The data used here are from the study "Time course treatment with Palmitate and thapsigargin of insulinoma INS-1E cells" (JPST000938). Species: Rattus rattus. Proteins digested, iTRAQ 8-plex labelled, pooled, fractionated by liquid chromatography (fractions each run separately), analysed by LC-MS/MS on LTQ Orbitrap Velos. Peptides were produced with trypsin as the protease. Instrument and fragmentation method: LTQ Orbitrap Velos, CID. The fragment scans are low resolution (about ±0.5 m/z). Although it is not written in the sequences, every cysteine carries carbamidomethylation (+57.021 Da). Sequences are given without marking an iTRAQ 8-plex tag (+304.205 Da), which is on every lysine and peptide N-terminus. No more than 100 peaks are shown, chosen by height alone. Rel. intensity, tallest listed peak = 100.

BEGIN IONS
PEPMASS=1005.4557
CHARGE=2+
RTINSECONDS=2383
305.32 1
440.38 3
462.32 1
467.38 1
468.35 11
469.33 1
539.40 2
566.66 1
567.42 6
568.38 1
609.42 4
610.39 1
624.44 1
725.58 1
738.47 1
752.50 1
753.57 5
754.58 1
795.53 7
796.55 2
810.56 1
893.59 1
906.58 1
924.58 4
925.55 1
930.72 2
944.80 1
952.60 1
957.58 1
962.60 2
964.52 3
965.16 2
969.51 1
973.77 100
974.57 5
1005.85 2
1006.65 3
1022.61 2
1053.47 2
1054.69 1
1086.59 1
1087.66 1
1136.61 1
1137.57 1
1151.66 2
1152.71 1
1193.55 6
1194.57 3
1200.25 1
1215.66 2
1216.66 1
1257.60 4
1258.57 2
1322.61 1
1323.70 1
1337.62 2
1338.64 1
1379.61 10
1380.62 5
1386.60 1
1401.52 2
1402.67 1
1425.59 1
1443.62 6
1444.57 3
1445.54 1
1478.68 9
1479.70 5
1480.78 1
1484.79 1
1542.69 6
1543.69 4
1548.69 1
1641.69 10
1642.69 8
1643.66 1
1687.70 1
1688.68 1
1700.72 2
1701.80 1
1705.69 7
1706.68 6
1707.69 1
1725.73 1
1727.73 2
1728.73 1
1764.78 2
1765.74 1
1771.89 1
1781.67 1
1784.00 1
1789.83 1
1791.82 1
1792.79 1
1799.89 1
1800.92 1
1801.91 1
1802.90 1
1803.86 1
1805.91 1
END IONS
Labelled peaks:
609.42: y5
795.53: y7 +GE
924.58: y8 +E
1257.60: y11 +GM(+15.99)E
1443.62: y13 +GE
1542.69: y14 +V
468.35: b1 +Y
567.42: b2 +V
753.57: b4 +GE
440.38: a1
469.33: b1 isotope
568.38: b2 isotope
610.39: y5 isotope
754.58: b4 isotope
796.55: y7 isotope
925.55: y8 isotope
1258.57: y11 isotope
1444.57: y13 isotope
1543.69: y14 isotope
Interpretation: YVGEGM(+15.99)EEGEFSEAR
How sure: very high, 99%
Not ruled out: none
Formula: C78[13C]7H128N21[15N]O32S; Calculated mass: 2008.8991 Da; Mass error: -1.1 ppm; Intensity explained: 22%; Precursor neutral mass: 2008.897 Da; Termini: one end was not made by the enzyme